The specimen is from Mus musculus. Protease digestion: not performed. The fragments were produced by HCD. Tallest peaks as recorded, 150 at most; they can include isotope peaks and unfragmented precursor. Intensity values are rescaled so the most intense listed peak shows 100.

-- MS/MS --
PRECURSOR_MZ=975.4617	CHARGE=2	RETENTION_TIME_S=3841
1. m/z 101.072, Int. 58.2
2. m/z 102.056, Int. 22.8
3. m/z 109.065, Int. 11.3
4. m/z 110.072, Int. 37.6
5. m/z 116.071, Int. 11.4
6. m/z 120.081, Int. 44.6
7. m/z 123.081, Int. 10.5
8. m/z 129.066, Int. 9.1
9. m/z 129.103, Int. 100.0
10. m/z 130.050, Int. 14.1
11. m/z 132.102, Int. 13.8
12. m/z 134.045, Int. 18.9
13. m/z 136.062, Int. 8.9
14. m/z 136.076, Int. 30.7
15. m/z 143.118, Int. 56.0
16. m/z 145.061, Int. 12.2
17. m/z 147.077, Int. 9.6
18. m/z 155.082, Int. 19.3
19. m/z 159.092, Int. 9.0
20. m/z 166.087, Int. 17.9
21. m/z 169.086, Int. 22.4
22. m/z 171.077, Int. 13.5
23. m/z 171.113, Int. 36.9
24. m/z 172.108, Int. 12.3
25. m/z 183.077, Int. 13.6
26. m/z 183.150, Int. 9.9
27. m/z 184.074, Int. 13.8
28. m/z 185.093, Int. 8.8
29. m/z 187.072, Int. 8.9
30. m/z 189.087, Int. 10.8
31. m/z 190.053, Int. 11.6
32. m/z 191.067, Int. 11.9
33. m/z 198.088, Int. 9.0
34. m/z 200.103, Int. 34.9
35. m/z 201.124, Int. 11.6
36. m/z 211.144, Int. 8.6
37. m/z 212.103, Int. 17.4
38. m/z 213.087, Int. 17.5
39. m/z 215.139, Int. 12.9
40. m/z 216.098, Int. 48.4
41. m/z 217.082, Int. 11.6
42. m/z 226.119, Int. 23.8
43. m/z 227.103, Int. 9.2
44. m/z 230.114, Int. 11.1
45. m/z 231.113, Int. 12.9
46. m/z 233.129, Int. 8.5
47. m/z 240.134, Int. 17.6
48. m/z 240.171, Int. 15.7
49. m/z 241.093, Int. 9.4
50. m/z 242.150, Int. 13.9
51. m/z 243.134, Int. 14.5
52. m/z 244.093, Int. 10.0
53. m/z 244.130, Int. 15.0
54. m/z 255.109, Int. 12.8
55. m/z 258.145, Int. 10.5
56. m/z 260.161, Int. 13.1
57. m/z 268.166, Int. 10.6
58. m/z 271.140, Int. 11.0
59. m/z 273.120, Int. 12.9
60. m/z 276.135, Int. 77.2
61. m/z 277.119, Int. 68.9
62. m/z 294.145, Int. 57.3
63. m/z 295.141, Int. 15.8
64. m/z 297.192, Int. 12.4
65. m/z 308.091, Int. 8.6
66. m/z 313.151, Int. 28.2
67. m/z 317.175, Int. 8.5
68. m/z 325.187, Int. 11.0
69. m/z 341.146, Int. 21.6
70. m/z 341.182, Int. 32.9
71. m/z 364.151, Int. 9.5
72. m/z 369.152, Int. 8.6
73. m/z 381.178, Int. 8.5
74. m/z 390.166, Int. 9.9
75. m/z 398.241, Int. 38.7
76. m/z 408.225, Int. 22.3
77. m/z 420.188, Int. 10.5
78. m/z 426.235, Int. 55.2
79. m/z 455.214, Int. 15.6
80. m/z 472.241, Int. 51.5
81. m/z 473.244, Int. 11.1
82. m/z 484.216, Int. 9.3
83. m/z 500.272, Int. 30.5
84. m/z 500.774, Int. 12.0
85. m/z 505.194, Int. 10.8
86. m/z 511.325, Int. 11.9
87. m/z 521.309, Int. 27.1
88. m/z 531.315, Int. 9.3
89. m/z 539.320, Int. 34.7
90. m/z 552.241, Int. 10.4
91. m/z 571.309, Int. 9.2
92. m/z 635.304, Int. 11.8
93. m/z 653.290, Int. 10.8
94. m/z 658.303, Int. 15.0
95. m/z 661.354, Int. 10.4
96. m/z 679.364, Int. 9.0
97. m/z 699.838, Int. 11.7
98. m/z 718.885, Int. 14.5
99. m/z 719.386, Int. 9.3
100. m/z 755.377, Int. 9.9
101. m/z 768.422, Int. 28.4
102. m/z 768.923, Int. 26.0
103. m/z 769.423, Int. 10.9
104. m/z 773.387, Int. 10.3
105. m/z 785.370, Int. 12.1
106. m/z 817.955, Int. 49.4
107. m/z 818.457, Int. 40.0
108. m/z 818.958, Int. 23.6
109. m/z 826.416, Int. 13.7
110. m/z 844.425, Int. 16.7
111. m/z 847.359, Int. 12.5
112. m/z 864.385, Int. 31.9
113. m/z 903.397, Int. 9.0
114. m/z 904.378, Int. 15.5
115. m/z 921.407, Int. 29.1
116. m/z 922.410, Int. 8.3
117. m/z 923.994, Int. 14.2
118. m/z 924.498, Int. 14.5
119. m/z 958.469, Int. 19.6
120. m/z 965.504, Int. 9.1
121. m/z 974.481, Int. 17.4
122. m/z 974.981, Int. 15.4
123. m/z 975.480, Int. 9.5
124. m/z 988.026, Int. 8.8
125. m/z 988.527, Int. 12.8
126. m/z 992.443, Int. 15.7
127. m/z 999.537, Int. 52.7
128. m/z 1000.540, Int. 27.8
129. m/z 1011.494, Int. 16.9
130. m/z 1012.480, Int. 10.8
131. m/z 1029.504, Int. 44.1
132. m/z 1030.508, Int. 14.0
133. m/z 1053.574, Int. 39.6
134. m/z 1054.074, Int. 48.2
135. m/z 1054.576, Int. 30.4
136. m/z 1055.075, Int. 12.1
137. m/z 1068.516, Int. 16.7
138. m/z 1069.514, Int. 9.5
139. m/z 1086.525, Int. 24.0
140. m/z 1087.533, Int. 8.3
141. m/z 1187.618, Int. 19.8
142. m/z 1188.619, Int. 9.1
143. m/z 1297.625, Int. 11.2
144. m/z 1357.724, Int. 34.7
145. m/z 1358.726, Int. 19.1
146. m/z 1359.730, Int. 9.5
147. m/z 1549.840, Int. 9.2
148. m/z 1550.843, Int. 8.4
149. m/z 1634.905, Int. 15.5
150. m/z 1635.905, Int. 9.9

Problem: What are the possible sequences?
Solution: TGPGILSM(+15.99)ANAGPNTNGSQF
Estimated probability: 99%

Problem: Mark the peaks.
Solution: y2-H2O = 276.135, y2-NH3 = 277.119, immonium Q = 101.072, y2 = 294.145, b5 = 426.235, immonium F = 120.081, b11 = 1029.504, a5 = 398.241, b6 = 539.320, y8 = 864.385, y9 = 921.407, b4 = 313.151, b6-H2O = 521.309, b12 = 1086.525, internal AGP = 226.119, b5-H2O = 408.225, b10 = 958.469, y1 = 166.087, internal GPG = 212.103, b11-H2O = 1011.494, b9 = 844.425, b12-H2O = 1068.516, b4-H2O = 295.141, y10 = 992.443, y9-NH3 = 904.378, b11 isotope = 1030.508, b9-H2O = 826.416, internal TNG = 273.120, internal TNG-H2O = 255.109, y8-NH3 = 847.359, a6 = 511.325, b14 = 1297.625, internal GPGI = 325.187, y6 = 653.290, b11-NH3 = 1012.480, internal PGI = 268.166, y4-H2O = 420.188, y5 = 552.241, b8 = 773.387, b8-H2O = 755.377, y3-NH3 = 364.151, b12-H2O isotope = 1069.514, internal PNTNG = 484.216, b11-CH4SO = 965.504, y9-H2O = 903.397, y3 = 381.178, y9 isotope = 922.410, b12 isotope = 1087.533

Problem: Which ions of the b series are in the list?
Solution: b4, b5, b6, b8, b9, b10, b11, b12 and b14.

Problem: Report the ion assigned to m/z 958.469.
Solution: Identity of m/z 958.469: b10 - the first 10 residues (TGPGILSMAN), charge 1+.